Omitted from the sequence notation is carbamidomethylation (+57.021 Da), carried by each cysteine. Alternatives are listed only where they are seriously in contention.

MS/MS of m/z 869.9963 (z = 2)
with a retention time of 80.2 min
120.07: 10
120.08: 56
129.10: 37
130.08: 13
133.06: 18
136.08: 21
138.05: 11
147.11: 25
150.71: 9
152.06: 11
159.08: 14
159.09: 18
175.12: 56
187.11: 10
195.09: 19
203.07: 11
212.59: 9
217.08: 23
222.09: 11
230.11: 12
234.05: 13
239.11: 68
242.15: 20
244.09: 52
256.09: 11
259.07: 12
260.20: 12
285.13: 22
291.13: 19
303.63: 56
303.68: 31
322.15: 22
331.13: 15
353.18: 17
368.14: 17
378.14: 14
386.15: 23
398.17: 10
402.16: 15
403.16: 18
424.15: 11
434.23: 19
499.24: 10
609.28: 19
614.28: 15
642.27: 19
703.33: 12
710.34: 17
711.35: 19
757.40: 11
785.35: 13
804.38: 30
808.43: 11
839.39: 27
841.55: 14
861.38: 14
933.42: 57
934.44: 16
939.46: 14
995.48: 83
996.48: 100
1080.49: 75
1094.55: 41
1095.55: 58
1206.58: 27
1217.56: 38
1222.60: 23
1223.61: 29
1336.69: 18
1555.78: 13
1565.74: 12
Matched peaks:
* 147.11 = y1
* 260.20 = y2
* 841.55 = y7
* 239.11 = b2
* 386.15 = b3
* 499.24 = b4
* 785.35 = b7
* 129.10 = y1-H2O
* 130.08 = y1-NH3
* 322.15 = b3-CH4SO
* 368.14 = b3-H2O
Best hit: THM(ox)LTNAILVQQIIK
Reliability: 90%
Runners-up: none found
Mods: oxidation on M3; Molecular formula: C77H135N21O22S; Mass error: -1.8 ppm; Bonds covered: 7 of 14; Neutral mass: 1737.978 Da
Apparently also in the isolation window: ASDQLQVGVEFEASTR [z=2] - b2 159.08, y1 175.12, b4 402.16, y6 710.34, y7 839.39, y9 995.48, y10 1094.55, y11 1222.60

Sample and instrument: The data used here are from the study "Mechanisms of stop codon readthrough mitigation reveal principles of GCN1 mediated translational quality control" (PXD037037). Organisms in this study: Caenorhabditis elegans and Homo sapiens. Digestion enzyme: trypsin. Recorded with HCD fragmentation (instrument: Q Exactive HF).